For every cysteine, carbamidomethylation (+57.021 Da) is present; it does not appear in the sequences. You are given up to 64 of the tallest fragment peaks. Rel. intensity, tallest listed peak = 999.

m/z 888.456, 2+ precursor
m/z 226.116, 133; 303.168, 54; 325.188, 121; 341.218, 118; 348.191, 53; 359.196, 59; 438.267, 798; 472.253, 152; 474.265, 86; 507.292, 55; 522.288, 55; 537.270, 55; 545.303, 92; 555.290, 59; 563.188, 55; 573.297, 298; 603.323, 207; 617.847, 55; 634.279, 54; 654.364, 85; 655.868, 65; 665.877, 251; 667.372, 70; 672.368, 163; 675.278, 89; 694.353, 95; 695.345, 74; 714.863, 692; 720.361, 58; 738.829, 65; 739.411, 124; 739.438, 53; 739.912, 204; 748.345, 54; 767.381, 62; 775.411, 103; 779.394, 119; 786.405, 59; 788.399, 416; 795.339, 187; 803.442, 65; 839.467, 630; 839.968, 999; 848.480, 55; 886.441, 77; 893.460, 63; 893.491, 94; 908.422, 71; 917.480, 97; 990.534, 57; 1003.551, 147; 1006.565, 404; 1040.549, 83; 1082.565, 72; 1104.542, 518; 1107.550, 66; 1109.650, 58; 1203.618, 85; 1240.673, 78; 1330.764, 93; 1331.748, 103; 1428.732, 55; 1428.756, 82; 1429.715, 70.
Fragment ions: -
Best hit: none found
Measured neutral mass: 1774.897 Da

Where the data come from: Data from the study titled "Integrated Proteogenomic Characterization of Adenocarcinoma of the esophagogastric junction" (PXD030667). Taxonomy: Homo sapiens. Proteins were proteolysed with trypsin. The mass spectrometer was autoflex.